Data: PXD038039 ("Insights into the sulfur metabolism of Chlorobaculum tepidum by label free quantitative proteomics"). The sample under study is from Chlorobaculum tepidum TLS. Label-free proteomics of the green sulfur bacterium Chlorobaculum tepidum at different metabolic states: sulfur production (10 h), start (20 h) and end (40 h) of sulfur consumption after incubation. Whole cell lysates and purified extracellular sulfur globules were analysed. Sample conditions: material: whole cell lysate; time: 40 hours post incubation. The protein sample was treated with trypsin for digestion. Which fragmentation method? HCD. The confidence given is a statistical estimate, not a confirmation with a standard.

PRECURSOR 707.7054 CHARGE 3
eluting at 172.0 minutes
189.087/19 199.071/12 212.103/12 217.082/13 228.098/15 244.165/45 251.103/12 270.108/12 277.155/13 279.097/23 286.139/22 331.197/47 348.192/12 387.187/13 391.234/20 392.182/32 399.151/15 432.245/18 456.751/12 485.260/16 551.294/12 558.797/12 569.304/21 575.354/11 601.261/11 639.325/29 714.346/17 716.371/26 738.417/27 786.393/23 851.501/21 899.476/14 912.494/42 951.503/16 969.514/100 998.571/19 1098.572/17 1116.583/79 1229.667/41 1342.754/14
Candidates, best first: {"AASTGLDYLLFGPVFHTPSK": 0.90}
Monoisotopic mass: 2120.0942 Da | Mass error: +0.1 ppm | Intensity explained: 66% | Bond coverage: 9 of 19 | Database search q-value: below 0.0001 | Protein match: Thiamine-phosphate pyrophosphorylase, putative (CT1174, Q8KD80) | Position in protein: 129-148 | Precursor neutral mass: 2120.094 Da
Peak labels: internal ST = 189.087 | b3-18 = 212.103 | internal DY-28 = 251.103 | internal YL = 277.155 | internal DY = 279.097 | internal GLD = 286.139 | y3 = 331.197 | internal TGLD = 387.187 | internal LDY = 392.182 | y4 = 432.245 | y8^2 = 456.751 | y9^2 = 485.260 | y5-18 = 551.294 | y10^2 = 558.797 | y5 = 569.304 | y6 = 716.371 | y8 = 912.494 | y9-18 = 951.503 | y9 = 969.514 | y10-18 = 1098.572 | y10 = 1116.583 | y11 = 1229.667 | y12 = 1342.754
Apparently also in the isolation window: EASEFLYALFPK, charge 2, m/z 707.87; its peaks: y2 = 244.165 | y3 = 391.234 | y5 = 575.354 | y6 = 738.417 | y7 = 851.501 | y8 = 998.571